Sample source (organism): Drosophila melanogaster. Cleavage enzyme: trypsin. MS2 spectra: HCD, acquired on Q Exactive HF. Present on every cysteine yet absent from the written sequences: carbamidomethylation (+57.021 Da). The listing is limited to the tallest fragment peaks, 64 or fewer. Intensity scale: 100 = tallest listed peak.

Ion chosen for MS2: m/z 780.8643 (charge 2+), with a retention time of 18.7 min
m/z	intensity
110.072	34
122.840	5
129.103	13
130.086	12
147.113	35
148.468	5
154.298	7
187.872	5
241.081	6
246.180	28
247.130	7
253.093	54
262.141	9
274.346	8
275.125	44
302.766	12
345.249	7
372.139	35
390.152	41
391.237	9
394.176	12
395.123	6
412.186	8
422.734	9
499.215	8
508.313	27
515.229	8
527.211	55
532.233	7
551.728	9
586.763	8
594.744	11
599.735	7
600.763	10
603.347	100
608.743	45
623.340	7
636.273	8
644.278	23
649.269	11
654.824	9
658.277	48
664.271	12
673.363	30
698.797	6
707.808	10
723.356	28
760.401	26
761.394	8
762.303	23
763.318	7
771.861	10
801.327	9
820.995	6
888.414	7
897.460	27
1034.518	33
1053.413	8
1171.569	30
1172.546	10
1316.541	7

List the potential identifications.
DHHHHHHDYVVK (high)

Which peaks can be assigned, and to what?
527.21: b4
253.09: b2
658.28: b10 2+
608.74: b9 2+
275.13: int HH
390.15: b3
147.11: y1
372.14: b3-H2O
110.07: imm H
1034.52: y8
1171.57: y9
246.18: y2
723.36: y11 2+
508.31: y4
897.46: y7
760.40: y6
129.10: y1-H2O
664.27: b5
130.09: y1-NH3
649.27: b10-H2O 2+
707.81: b11 2+
771.86: precursor-H2O 2+
801.33: b6
654.82: y10 2+
412.19: int HHH
1053.41: b8
499.22: a4
515.23: int HDYV
636.27: a5
599.74: b9-H2O 2+
623.34: y5
247.13: int HH-CO
345.25: y3

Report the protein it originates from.
General odorant-binding protein 99b (Obp99b, Q9VAI6), residues 17 to 28.

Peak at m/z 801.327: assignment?
At m/z 801.327 the ion is b6, which denotes the first 6 residues (DHHHHH), charge 1+.

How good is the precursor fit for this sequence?
With a calculated m/z of 780.8638, the error comes to +0.6 ppm.

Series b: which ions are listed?
b2, b3, b4, b5, b6, b8, b9, b10 and b11.